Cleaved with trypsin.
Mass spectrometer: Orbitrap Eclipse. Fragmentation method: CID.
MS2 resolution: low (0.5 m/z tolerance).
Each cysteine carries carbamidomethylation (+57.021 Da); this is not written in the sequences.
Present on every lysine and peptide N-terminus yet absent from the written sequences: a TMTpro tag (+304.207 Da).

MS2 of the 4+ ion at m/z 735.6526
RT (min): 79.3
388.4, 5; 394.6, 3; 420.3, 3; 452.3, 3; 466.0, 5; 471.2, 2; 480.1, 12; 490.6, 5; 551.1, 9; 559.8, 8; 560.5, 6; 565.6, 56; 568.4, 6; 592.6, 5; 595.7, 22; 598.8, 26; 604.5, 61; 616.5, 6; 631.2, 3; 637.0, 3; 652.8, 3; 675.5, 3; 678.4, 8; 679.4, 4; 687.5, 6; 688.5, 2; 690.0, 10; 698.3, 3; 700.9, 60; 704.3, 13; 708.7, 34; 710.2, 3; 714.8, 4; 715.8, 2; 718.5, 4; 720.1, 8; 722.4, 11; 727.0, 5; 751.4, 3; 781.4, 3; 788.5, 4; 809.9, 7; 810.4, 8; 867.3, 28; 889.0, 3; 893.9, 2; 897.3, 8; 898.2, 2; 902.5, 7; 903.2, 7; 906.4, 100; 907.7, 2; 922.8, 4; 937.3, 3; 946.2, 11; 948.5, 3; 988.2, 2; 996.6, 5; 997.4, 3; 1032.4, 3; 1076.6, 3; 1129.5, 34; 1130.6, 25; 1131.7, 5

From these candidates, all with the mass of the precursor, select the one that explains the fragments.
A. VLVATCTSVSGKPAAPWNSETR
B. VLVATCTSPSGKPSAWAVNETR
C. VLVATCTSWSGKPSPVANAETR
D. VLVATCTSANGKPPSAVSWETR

Choice D, VLVATCTSANGKPPSAVSWETR. Matched fragment ions of the b and y series: 15 for A, 15 for B, 12 for C and 20 for D.

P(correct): 0.99
Labelled peaks: 565.6 = y(10)++ | 604.5 = b(9)++ | 616.5 = b(3) | 678.4 = y(5) | 679.4 = y(5) isotope | 687.5 = b(4) | 688.5 = b(4) isotope | 690.0 = b(11)++ | 788.5 = b(5) | 867.3 = y(13)++ | 897.3 = b(12)-H2O++ | 906.4 = b(12)++ | 946.2 = y(15)++ | 948.5 = b(6) | 996.6 = y(16)++ | 1032.4 = y(9) | 1076.6 = y(17)++ | 1129.5 = y(10) | 1130.6 = y(10) isotope